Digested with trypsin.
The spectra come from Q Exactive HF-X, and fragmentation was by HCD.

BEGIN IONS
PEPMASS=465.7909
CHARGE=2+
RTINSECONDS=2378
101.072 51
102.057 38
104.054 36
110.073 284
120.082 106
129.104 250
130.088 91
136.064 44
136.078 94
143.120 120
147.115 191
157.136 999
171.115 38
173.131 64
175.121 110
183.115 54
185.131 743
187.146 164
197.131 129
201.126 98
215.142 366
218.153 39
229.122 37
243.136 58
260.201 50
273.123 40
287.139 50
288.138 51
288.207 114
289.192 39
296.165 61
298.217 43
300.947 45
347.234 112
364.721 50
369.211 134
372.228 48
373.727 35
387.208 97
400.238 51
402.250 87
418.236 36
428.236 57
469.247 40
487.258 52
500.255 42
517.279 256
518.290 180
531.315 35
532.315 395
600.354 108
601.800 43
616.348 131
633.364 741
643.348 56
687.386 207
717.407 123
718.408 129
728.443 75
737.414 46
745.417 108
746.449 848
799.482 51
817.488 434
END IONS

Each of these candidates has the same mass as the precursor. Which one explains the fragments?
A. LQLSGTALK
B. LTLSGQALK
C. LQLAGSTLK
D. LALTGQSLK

(D)
Matches among the b and y ions: 3 for A, 4 for B, 3 for C and 10 for D.

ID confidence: 99%
Matched peaks:
y1: 147.115
y2: 260.201
y3: 347.234
y5: 532.315
y6: 633.364
y7: 746.449
y7++: 373.727
y8: 817.488
b2: 185.131
b3: 298.217
y1-H2O: 129.104
y1-NH3: 130.088
y7-H2O: 728.443
y7-H2O++: 364.721
y8-H2O: 799.482
y8-H2O++: 400.238
a2: 157.136
int. SL-CO: 173.131
int. SL-H2O: 183.115
int. LT-CO: 187.146
int. LT-H2O: 197.131
int. SL: 201.126
int. LT: 215.142
int. GQS: 273.123
int. TGQ: 287.139
imm. Q: 101.072
Further peaks fit a co-eluting peptide: ELAVDNIR (2+), giving y1 175.121, b2 243.136, y2 288.207, y3 402.250, y4 517.279, y5 616.348, y6 687.386